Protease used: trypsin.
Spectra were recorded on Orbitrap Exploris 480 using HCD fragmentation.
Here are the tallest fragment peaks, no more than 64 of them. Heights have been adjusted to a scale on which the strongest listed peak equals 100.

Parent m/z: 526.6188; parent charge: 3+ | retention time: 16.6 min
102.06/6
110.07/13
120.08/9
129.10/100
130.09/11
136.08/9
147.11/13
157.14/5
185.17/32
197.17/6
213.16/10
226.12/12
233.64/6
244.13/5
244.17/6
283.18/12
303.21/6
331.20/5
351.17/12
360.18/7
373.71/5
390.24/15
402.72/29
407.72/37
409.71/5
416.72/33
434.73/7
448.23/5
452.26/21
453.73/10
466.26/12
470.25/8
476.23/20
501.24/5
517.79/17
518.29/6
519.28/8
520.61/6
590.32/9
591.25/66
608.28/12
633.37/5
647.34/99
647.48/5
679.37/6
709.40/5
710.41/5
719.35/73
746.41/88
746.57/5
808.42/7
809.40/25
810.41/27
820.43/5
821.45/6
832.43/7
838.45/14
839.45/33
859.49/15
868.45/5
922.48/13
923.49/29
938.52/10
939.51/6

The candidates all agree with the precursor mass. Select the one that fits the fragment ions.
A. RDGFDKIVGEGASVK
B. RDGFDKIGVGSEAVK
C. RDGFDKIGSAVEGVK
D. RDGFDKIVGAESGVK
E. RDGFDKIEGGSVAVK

D
Matches (b and y ions) = 13 for A, 11 for B, 11 for C, 16 for D and 10 for E.

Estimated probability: 0.99
Fragment ions: 147.11 -> y1, 303.21 -> y3, 390.24 -> y4, 519.28 -> y5, 590.32 -> y6, 647.34 -> y7, 746.41 -> y8, 373.71 -> y8²⁺, 859.49 -> y9, 476.23 -> b4, 591.25 -> b5, 719.35 -> b6, 360.18 -> b6²⁺, 832.43 -> b7, 416.72 -> b7²⁺, 466.26 -> b8²⁺, 129.10 -> y1-H2O, 130.09 -> y1-NH3, 351.17 -> b6-H2O²⁺, 407.72 -> b7-H2O²⁺, 448.23 -> a4, 520.61 -> precursor-H2O³⁺, 185.17 -> int. IV-CO, 213.16 -> int. IV, 102.06 -> imm. E, 120.08 -> imm. F